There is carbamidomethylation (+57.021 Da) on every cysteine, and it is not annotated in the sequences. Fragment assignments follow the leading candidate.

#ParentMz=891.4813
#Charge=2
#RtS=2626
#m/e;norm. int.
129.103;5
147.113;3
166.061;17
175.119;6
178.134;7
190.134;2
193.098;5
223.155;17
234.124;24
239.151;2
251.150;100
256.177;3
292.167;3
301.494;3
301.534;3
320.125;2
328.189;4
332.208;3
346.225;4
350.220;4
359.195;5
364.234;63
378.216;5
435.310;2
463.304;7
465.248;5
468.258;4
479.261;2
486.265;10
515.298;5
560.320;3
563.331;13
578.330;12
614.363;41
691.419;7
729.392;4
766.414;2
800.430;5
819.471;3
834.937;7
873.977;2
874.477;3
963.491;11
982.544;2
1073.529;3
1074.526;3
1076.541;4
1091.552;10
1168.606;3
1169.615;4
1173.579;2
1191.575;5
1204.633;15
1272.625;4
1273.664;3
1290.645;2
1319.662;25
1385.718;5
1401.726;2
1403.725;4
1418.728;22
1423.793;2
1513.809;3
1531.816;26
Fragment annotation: 147.113 [y1]; 359.195 [y3]; 515.298 [y4]; 614.363 [y5]; 729.392 [y6]; 800.430 [y7]; 963.491 [y8]; 1091.552 [y9]; 1204.633 [y10]; 1319.662 [y11]; 1418.728 [y12]; 1531.816 [y13]; 766.414 [y13 2+]; 834.937 [y14 2+]; 251.150 [b2]; 364.234 [b3]; 463.304 [b4]; 578.330 [b5]; 691.419 [b6]; 819.471 [b7]; 982.544 [b8]; 1168.606 [b10]; 129.103 [y1-H2O]; 1073.529 [y9-H2O]; 1074.526 [y9-NH3]; 1513.809 [y13-H2O]; 346.225 [b3-H2O]; 560.320 [b5-H2O]; 223.155 [a2]; 435.310 [a4]; 256.177 [int(VR)]; 328.189 [int(LVD)]; 350.220 [int(HLV)]; 465.248 [int(HLVD)]; 468.258 [int(DVRP)]; 1169.615 [b10 13C]
Best match: LHLVDLQYADVRPDK
Assignment confidence: confident
Mods: none | Theoretical neutral mass: 1780.9472 Da | Precursor mass error: +0.5 ppm | Intensity explained: 75% | Bond coverage: 13 of 14 | Protein match: Depupylase/deamidase Dop (dop, A0ABY6IHC8) | Measured neutral mass: 1780.948 Da | Residues whose order the peaks leave open: P13-D14

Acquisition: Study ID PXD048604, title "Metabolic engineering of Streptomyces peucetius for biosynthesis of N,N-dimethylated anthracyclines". Sample source (organism): Streptomyces peucetius subsp. caesius. The protein sample was treated with trypsin for digestion. Fragmentation: HCD; instrument: Q Exactive HF.